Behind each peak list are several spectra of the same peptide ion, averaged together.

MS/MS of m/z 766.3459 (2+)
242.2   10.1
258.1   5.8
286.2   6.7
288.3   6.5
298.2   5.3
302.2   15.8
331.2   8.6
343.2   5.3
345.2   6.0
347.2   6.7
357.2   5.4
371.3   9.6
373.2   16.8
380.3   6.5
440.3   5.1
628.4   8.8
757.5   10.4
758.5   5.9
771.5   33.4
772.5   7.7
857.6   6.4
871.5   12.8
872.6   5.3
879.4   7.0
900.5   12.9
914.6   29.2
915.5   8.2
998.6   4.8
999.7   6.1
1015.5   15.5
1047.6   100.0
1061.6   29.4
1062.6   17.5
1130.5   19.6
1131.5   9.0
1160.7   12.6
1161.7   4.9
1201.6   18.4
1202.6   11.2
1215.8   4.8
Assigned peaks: y2 at 288.3, b3 at 331.2, prec-H2O++ at 757.5, y6 at 771.5, y6 M+1 at 772.5, y7 at 900.5, y8-NH3 at 998.6, y8 at 1015.5, y9 at 1130.5, y9 M+1 at 1131.5, y10 at 1201.6, y10 M+1 at 1202.6
Peptide call: GLC[Carbamidomethyl]ADDEPEAWLR [secure]
Formula: C65H98N18O23S | Bonds covered: 6 of 12 | Protein match: Uncharacterized protein YaeQ (yaeQ, P0AA97) | Organism: Escherichia coli

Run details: Organism(s): Escherichia coli. Which fragmentation method? HCD. Fragment masses are of low resolution, good to about 0.5 m/z.